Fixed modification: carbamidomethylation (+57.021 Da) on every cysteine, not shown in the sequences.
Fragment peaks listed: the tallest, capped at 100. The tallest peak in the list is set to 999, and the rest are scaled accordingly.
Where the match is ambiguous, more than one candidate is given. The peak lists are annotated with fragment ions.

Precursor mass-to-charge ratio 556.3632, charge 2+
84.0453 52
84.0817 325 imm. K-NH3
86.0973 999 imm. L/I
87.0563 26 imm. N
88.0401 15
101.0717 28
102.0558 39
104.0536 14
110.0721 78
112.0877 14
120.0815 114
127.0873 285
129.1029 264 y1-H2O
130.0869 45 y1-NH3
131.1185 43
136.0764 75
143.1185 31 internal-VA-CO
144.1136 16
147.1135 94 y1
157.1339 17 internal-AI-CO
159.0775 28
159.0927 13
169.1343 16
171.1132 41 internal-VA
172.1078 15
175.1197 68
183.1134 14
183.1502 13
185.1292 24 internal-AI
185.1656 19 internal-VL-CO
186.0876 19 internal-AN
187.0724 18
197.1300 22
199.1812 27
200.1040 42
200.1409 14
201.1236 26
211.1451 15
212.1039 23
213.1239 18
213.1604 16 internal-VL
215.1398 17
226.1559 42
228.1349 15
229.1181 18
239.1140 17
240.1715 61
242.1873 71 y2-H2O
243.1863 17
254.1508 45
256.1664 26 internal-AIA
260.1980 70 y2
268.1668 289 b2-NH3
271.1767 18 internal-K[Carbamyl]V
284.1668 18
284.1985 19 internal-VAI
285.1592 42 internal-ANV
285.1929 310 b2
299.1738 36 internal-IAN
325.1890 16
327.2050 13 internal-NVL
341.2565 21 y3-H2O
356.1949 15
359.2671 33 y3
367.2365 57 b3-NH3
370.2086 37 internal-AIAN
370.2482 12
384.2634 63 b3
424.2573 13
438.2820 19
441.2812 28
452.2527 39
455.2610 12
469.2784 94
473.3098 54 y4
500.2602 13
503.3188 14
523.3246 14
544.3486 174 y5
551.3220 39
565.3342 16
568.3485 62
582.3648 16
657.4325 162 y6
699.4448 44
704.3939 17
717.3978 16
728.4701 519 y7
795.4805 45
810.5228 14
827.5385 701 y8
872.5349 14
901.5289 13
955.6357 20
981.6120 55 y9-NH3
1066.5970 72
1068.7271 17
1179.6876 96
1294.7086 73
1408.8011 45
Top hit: LK[Carbamyl]VAIANVLK
How sure: 90%
Formula: C51H94N14O13

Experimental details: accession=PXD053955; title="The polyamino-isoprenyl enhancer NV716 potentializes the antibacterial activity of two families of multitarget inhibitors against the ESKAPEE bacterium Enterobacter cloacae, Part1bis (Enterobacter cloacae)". Sample origin: Enterobacter cloacae. Sample conditions: strain: ATCC 23355; material: cell lysate; extract: streptavidin enrichment of click-labelled proteins. Peptides were generated by digestion with trypsin. Measured on Q Exactive Plus. Note that fragments of known charge are reported as if singly charged.